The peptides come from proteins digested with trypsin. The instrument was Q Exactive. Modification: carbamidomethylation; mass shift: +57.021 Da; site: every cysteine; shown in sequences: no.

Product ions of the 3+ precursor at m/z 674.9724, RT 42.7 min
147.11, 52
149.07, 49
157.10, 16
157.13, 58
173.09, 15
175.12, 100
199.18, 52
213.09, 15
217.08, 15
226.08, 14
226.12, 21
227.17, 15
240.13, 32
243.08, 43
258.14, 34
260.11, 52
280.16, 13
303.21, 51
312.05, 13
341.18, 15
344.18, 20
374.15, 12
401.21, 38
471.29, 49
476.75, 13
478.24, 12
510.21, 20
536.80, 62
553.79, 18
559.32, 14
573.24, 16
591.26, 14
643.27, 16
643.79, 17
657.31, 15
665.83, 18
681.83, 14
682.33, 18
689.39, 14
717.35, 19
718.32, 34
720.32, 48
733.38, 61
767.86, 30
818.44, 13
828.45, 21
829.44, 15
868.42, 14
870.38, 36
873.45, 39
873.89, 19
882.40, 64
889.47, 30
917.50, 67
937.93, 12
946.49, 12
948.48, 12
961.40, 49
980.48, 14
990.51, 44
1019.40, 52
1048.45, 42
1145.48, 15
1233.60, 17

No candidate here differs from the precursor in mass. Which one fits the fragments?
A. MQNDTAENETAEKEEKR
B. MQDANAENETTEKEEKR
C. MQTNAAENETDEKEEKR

A - MQNDTAENETAEKEEKR. How many b and y ions match? 13 for A, 6 for B and 6 for C.

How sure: confident, 99%
Fragment matches: 175.12 [y1], 882.40 [y15^2], 260.11 [b2], 303.21 [y2], 990.51 [y8], 243.08 [b2-17], 401.21 [y6-17^2], 889.47 [y7], 767.86 [y13^2], 873.89 [y15-17^2], 717.35 [y12^2], 682.33 [y11^2 M+1], 1233.60 [y10], 681.83 [y11^2], 689.39 [y5], 818.44 [y6], 937.93 [y16-17^2], 374.15 [b3]